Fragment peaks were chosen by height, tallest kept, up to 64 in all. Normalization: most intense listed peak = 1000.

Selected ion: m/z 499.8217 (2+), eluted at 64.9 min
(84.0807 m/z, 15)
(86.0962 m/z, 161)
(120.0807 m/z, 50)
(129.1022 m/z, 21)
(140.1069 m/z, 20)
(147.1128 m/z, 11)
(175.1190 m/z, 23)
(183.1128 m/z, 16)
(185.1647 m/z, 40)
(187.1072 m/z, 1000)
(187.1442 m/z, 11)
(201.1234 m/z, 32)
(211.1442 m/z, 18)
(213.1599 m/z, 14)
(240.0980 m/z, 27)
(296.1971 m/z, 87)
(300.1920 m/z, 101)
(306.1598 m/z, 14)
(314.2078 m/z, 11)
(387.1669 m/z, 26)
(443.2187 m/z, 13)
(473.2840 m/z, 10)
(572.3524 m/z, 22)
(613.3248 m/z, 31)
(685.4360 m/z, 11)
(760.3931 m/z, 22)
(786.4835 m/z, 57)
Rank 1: VITLVK[Propionyl]NR 90%
Formula: C45H83N13O12 | Calculated mass: 997.6284 Da | Bonds covered: 5 of 7 | Organism: Homo sapiens | Order taken from the database: V1-I2, K6-N7
Marked peaks:
- 86.10: Imm-L/I
- 175.12: y1
- 185.16: a2
- 213.16: b2
- 296.20: b3-H2O
- 314.21: b3
- 473.28: y3
- 572.35: y4
- 685.44: y5
- 786.48: y6

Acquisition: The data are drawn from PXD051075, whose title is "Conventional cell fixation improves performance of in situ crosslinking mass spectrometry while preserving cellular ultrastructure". Species in the dataset: Escherichia coli and Homo sapiens. Recorded for this sample: strain: A549; material: cells; treatment: no fixation; dose: 1 mM labeling reagent; time: 30 min labeling; medium: Ham's F-12K with 10% FBS. The proteins had been digested by trypsin. MS instrument: Orbitrap Eclipse | fragmentation: HCD.